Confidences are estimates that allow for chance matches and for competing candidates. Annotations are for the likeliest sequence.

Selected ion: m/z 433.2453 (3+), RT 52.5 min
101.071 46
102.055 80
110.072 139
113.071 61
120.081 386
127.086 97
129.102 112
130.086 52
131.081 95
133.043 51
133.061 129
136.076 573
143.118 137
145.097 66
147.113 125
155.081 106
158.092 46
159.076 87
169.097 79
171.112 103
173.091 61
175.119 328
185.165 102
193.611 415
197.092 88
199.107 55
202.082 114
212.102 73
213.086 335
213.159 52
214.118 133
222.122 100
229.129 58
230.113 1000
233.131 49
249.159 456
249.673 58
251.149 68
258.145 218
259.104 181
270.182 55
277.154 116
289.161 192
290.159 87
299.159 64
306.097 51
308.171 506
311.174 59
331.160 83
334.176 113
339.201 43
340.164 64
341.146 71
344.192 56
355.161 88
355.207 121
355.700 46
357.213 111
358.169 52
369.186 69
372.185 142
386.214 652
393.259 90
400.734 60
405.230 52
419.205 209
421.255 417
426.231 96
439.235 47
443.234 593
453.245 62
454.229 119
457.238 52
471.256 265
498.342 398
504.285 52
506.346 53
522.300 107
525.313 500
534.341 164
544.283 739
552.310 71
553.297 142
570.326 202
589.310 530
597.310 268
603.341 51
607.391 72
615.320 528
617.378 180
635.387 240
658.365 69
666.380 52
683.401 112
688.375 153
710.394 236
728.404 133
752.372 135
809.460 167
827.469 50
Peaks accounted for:
y1	175.12
y3	289.16
y4	386.21
y4²⁺	193.61
y5	443.23
y5²⁺	222.12
y6	544.28
y7	615.32
y8	728.40
y9	827.47
b2	214.12
b4	358.17
b5	471.26
b6	570.33
b7	683.40
y1-NH3	158.09
y4-NH3	369.19
y7-H2O	597.31
y7-H2O²⁺	299.16
y8-H2O	710.39
y8-H2O²⁺	355.70
y9-H2O	809.46
y9-H2O²⁺	405.23
b2-NH3	197.09
b4-H2O	340.16
b4-NH3	341.15
b5-H2O	453.25
b5-NH3	454.23
b6-H2O	552.31
b6-NH3	553.30
b7-NH3	666.38
int GPG	212.10
int ATG	230.11
int SGI	258.15
int NSG	259.10
int GIV	270.18
int SGIV	357.21
int NSGI	372.19
Matches:
* VNSGIVIATGPGGR, confident
Explained intensity: 47%
Protein's organism: Marchantia polymorpha
Stretches of unproven order: V1-N2, S3-G4

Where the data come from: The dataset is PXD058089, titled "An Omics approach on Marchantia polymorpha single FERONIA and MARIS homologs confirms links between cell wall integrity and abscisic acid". The sample was taken from Marchantia polymorpha. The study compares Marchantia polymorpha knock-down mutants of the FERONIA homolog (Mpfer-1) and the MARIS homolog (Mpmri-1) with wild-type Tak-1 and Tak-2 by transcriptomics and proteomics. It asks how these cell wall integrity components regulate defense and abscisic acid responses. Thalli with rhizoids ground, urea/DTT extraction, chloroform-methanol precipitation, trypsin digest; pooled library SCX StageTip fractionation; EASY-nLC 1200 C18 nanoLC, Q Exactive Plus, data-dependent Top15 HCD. Conditions of this sample: run type: fraction series; material: thallus with rhizoids; pooled conditions: Tak-1, Tak-2, Mpfer-1, Mpmri-1; extract: strong cation exchange fractionation; fraction: SCX fraction 7. Protein digestion was performed with trypsin. Mass spectrometer Q Exactive Plus, fragmentation HCD.